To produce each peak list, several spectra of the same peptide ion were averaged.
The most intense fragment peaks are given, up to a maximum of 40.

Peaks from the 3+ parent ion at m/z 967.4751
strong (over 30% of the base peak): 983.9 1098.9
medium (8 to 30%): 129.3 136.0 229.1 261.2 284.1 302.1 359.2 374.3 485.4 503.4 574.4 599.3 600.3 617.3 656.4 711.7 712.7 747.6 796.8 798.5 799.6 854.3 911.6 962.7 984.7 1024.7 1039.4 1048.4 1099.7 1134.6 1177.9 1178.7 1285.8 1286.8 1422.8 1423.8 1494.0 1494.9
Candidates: {"C(cam)SAGGNSATEPYIVAHNFLLSHAAAVSR": "99%"}
Calculated monoisotopic mass: 2899.4035 Da | Cleavages seen: 13 of 27 | Stretches of unproven order: C1-N6, P11-V14, N17-F18, S21-H22, A24-R28
Marked peaks: y5 = 503.4, y6 = 574.4, y8 = 798.5, y9 = 911.6, y10 = 1024.7, y12 = 1285.8, y13 = 1422.8, y14 = 1494.0, y14++ = 747.6, y18++ = 983.9, y18+++ = 656.4, y19++ = 1048.4, y20++ = 1098.9, y21++ = 1134.6, y22++ = 1177.9, y5-H2O = 485.4, b7-NH3 = 617.3, y8 isotope = 799.6, y12 isotope = 1286.8, y13 isotope = 1423.8, y14 isotope = 1494.9

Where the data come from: This one is from Zea mays. Fragmentation type: HCD. Low-resolution MS/MS; allow 0.5 m/z on fragment masses.